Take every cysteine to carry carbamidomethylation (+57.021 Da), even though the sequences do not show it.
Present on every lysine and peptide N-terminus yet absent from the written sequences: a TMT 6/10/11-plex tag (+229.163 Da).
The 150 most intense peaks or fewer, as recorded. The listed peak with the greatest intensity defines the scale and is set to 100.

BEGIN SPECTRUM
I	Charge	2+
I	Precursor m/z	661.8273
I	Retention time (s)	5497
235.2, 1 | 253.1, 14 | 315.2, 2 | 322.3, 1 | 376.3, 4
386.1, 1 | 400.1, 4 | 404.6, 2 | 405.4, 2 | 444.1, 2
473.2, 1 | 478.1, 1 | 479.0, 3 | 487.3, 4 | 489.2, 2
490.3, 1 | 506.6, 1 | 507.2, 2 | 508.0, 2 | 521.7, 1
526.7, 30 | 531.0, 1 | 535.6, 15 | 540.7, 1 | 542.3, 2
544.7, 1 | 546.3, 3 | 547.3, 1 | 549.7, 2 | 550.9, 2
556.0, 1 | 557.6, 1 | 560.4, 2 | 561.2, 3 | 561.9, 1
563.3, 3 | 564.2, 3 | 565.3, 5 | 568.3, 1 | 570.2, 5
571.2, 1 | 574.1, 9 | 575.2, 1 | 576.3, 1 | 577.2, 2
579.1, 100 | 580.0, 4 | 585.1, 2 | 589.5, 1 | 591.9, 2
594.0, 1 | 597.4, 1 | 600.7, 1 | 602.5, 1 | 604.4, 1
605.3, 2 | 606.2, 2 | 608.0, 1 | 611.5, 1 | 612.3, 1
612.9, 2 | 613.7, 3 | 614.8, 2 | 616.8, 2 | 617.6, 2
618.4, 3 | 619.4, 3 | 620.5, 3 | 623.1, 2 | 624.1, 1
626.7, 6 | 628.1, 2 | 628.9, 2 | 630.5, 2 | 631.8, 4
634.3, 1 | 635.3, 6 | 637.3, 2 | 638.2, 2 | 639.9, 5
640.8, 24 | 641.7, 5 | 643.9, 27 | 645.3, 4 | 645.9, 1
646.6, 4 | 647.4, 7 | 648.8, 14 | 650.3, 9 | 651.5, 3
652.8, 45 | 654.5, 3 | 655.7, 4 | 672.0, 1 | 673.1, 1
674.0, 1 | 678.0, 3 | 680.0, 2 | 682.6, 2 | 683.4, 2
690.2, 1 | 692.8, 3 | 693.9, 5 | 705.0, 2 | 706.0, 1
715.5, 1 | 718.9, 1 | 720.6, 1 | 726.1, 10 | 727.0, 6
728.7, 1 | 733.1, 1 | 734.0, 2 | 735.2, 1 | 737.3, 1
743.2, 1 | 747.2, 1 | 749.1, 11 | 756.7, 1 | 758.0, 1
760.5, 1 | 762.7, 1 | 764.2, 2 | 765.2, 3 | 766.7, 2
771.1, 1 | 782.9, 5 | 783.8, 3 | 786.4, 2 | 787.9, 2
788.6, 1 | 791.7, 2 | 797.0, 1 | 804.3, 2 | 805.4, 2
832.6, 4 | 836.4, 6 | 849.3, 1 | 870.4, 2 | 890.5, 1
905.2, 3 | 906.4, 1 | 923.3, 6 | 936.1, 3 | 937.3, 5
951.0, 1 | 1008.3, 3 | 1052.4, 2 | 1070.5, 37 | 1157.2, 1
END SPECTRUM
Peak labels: 253.1 y2, 400.1 y3, 487.3 y4, 574.1 y5, 575.2 y5 iso1, 650.3 b4, 652.8 precursor-H2O^2, 749.1 b5, 836.4 b6, 923.3 b7, 1070.5 b8
Top candidate: AAYDVSSFSF
Confidence: very high
PTMs: only the fixed ones
Theoretical neutral mass: 1321.6393 Da
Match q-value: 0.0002
Protein: Synaptobrevin homolog YKT6 (Ykt6, Q9CQW1)
Position in protein: 21-30
Protein's organism: Mus musculus
Precursor neutral mass: 1321.640 Da
Specificity: one end was not made by the enzyme

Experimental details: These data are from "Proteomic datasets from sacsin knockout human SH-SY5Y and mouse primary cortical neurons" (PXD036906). Species of origin: Mus musculus. Protein cleavage by trypsin. The fragments were produced by CID. Low-resolution MS/MS; allow 0.5 m/z on fragment masses.